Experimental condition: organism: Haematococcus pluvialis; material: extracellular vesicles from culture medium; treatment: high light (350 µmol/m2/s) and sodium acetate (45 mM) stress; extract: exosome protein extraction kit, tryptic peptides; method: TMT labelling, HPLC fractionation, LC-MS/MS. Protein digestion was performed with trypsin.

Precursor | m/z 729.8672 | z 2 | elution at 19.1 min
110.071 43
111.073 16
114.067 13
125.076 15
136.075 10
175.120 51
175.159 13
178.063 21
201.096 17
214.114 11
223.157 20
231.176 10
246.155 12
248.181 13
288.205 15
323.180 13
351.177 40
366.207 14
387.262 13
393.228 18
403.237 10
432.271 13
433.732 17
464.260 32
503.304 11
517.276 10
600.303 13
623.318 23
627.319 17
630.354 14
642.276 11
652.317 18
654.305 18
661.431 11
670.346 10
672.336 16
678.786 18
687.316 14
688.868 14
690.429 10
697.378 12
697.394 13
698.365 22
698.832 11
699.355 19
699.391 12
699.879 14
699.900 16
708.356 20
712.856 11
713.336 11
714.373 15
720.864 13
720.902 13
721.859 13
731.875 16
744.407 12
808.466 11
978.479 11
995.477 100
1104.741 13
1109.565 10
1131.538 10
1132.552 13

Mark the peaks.
y1 +R (175.120) | y2 +I (288.205) | y3 +D (403.237) | y8 (995.477) | y10^2 +HI (623.318) | b3 +VNH (351.177) | b4 +I (464.260) | b5 +Y (627.319) | a3 (323.180) | precursor-H2O^2 (720.864) | immonium H (110.071) | immonium Y (136.075)

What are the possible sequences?
VNHIYINSDDIR
Conf.: 0.99

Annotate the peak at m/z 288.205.
What appears at m/z 288.205 is y2, namely the last 2 residues (IR), charge 1+.